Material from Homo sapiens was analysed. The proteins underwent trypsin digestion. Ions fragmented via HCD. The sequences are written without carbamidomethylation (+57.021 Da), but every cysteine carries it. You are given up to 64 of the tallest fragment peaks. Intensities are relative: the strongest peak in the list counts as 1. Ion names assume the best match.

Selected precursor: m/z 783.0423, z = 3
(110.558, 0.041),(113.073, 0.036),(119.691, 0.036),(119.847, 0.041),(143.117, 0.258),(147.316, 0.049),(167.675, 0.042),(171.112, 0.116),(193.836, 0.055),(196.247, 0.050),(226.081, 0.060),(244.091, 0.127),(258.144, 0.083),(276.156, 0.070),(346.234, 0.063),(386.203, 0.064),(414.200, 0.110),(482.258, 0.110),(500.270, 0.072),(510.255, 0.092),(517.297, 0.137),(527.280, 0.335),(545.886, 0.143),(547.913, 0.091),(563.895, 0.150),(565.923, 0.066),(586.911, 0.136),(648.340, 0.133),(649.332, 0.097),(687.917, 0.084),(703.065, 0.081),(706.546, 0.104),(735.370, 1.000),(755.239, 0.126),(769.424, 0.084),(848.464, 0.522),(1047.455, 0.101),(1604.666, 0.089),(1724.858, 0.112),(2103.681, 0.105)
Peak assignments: y6 = 735.370 | y7 = 848.464 | b5 = 527.280 | a2 = 143.117 | y4 = 517.297 | y5 = 648.340 | int(EN) = 244.091 | b2 = 171.112 | b4 = 414.200 | b5-NH3 = 510.255 | y2-H2O = 258.144 | y4-NH3 = 500.270 | y2 = 276.156 | y3-H2O = 386.203 | int(EN-H2O) = 226.081
Interpretation: AVENIQINEEDNEISMLQEK at M+1
Conf.: strong, 90%
Formula: C97H160N26O39S; Backbone bonds with an ion: 8 of 19; From protein: Kit ligand (KITLG, P21583); Position in protein: 247-266; Taxon: Homo sapiens; Neutral mass: 2346.105 Da (M+1 peak); Residues whose order the peaks leave open: A1-V2, E3-N4, Q6-E13, L17-Q18, E19-K20